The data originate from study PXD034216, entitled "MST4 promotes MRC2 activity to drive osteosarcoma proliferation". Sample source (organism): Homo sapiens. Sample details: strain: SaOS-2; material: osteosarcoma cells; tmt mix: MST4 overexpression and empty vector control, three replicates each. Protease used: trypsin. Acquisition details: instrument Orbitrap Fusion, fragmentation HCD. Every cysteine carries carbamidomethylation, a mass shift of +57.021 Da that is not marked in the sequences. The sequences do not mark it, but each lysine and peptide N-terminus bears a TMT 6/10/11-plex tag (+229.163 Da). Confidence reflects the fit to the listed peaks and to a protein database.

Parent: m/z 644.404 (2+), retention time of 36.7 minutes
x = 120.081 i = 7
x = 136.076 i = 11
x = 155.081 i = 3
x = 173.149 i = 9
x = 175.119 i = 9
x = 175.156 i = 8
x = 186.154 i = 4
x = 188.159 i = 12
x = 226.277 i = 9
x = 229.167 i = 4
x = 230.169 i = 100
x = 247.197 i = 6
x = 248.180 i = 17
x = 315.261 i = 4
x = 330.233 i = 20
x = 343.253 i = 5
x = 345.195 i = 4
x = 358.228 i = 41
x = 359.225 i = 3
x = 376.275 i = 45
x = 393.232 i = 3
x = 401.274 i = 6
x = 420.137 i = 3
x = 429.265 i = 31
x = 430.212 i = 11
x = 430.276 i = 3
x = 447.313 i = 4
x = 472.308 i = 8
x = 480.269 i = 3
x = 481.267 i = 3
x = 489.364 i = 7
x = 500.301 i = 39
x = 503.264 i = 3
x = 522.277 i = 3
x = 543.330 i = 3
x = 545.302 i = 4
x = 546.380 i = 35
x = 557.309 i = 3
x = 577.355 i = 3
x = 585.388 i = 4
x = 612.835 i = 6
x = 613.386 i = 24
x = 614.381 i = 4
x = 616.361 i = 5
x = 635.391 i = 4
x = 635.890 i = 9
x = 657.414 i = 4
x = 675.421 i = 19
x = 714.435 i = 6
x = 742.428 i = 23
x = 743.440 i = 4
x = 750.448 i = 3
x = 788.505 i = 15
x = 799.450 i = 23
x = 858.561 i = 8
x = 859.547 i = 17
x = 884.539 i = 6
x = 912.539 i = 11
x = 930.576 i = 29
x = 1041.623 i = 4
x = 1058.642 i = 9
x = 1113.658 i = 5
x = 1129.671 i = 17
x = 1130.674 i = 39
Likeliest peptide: QAALEGIK
Confidence in the match: 99%
Molecular formula: C52[13C]8H104N12[15N]2O16 | Calculated monoisotopic mass: 1286.7964 Da | Intensity explained: 67% | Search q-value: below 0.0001 | Protein's organism: Homo sapiens | Measured neutral mass: 1286.793 Da | Order not shown by the fragments: none
Ion assignments:
x = 120.081 i = 7 ann = none
x = 136.076 i = 11 ann = none
x = 155.081 i = 3 ann = none
x = 173.149 i = 9 ann = none
x = 175.119 i = 9 ann = none
x = 175.156 i = 8 ann = none
x = 186.154 i = 4 ann = none
x = 188.159 i = 12 ann = none
x = 226.277 i = 9 ann = none
x = 229.167 i = 4 ann = none
x = 230.169 i = 100 ann = tag ion
x = 247.197 i = 6 ann = none
x = 248.180 i = 17 ann = none
x = 315.261 i = 4 ann = none
x = 330.233 i = 20 ann = a1
x = 343.253 i = 5 ann = none
x = 345.195 i = 4 ann = none
x = 358.228 i = 41 ann = b1
x = 359.225 i = 3 ann = none
x = 376.275 i = 45 ann = y1
x = 393.232 i = 3 ann = none
x = 401.274 i = 6 ann = a2
x = 420.137 i = 3 ann = none
x = 429.265 i = 31 ann = b2
x = 430.212 i = 11 ann = none
x = 430.276 i = 3 ann = y6++
x = 447.313 i = 4 ann = none
x = 472.308 i = 8 ann = a3
x = 480.269 i = 3 ann = none
x = 481.267 i = 3 ann = none
x = 489.364 i = 7 ann = y2
x = 500.301 i = 39 ann = b3
x = 503.264 i = 3 ann = none
x = 522.277 i = 3 ann = none
x = 543.330 i = 3 ann = none
x = 545.302 i = 4 ann = none
x = 546.380 i = 35 ann = y3
x = 557.309 i = 3 ann = none
x = 577.355 i = 3 ann = none
x = 585.388 i = 4 ann = a4
x = 612.835 i = 6 ann = none
x = 613.386 i = 24 ann = b4
x = 614.381 i = 4 ann = none
x = 616.361 i = 5 ann = none
x = 635.391 i = 4 ann = none
x = 635.890 i = 9 ann = precursor-NH3++
x = 657.414 i = 4 ann = y4-H2O
x = 675.421 i = 19 ann = y4
x = 714.435 i = 6 ann = a5
x = 742.428 i = 23 ann = b5
x = 743.440 i = 4 ann = none
x = 750.448 i = 3 ann = none
x = 788.505 i = 15 ann = y5
x = 799.450 i = 23 ann = b6
x = 858.561 i = 8 ann = none
x = 859.547 i = 17 ann = y6
x = 884.539 i = 6 ann = a7
x = 912.539 i = 11 ann = b7
x = 930.576 i = 29 ann = y7
x = 1041.623 i = 4 ann = none
x = 1058.642 i = 9 ann = none
x = 1113.658 i = 5 ann = none
x = 1129.671 i = 17 ann = none
x = 1130.674 i = 39 ann = none